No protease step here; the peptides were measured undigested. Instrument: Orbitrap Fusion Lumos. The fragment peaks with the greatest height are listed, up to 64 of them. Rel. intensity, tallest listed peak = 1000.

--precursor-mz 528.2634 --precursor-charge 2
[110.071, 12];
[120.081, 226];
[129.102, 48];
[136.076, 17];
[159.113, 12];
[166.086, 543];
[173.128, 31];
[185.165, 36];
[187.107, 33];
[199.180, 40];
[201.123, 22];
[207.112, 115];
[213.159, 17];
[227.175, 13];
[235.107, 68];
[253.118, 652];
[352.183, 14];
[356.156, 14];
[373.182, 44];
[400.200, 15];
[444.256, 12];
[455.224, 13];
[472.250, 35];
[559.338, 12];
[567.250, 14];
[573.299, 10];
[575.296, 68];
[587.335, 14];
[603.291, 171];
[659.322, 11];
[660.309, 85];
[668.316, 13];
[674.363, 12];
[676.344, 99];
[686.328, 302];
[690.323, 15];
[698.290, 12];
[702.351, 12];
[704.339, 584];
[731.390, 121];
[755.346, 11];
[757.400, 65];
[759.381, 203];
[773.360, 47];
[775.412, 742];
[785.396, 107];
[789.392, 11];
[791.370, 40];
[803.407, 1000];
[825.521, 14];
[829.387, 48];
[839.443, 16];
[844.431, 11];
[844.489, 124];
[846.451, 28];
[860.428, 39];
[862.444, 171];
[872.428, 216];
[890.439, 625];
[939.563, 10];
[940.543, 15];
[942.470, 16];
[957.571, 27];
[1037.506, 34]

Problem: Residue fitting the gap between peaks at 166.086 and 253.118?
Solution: Peak-to-peak difference 87.032; matches serine (S), residue mass 87.032.

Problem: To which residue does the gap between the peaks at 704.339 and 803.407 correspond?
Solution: The difference is 99.068, which corresponds to valine (V), residue mass 99.068.

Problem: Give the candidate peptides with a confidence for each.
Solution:
1) TDRVMTVSF 99%

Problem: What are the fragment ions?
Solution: 803.407 is b7, 775.412 is a7, 253.118 is y2, 890.439 is b8, 704.339 is b6, 166.086 is y1, 686.328 is b6-H2O, 120.081 is imm F, 872.428 is b8-H2O, 862.444 is a8, 603.291 is b5, 785.396 is b7-H2O, 676.344 is a6, 575.296 is a5, 235.107 is y2-H2O, 373.182 is b3, 472.250 is b4, 187.107 is int(VS), 173.128 is int(TV-CO), 201.123 is int(TV), 839.443 is y7, 352.183 is y3, 356.156 is b3-NH3, 455.224 is b4-NH3, 159.113 is int(VS-CO), 444.256 is a4

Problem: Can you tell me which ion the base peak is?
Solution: m/z 803.407 is labelled b7, which refers to the first 7 residues (TDRVMTV), charge 1+.